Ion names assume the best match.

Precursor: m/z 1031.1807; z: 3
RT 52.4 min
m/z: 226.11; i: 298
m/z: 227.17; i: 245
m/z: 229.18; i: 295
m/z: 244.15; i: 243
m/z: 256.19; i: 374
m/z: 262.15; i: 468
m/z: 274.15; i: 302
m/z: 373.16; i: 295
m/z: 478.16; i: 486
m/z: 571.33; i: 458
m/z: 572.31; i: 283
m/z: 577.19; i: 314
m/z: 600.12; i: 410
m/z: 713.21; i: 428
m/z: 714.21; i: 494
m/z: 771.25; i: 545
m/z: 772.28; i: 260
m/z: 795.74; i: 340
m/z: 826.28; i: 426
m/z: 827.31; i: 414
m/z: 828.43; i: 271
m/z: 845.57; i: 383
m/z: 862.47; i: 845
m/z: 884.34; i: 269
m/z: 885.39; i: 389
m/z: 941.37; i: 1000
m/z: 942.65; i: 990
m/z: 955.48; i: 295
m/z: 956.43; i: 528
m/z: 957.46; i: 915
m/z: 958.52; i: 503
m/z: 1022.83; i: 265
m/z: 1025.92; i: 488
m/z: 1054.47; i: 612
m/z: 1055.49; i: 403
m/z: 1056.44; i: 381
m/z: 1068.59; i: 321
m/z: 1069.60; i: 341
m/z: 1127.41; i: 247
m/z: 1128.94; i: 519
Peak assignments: {"y2 +DK": 262.15, "y4 +TD": 478.16, "y5 +V": 577.19, "y6 +H": 714.21, "y7 +G": 771.25, "y9 +SV": 957.46, "y10 +V": 1056.44, "y11 +A": 1127.41, "b5": 600.12, "b6 +I": 713.21, "b7 +I": 826.28, "b8 +D": 941.37, "b9 +I": 1054.47, "y7 13C": 772.28, "y9 13C": 958.52, "b9 13C": 1055.49}
Putative peptide: GREQEIIDIFDKYDLEAVSVGHVTDDK
ID confidence: 99%
Modified residues: none
Formula: C135H211N35O48
Precursor mass error: +1.8 ppm
Source protein: Phosphoribosylformylglycinamidine synthase subunit PurL (purL, P12042)
Position in protein: 329-355

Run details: The sample originates from Bacillus subtilis subsp. subtilis NCIB 3610 = ATCC 6051 = DSM 10. Sample details: strain: NCIB 3610; material: pellicle biofilm cells; time: 28 h. The proteins were cleaved with trypsin. Fragmentation mode: HCD. Fragment masses are of low resolution, good to about 0.5 m/z.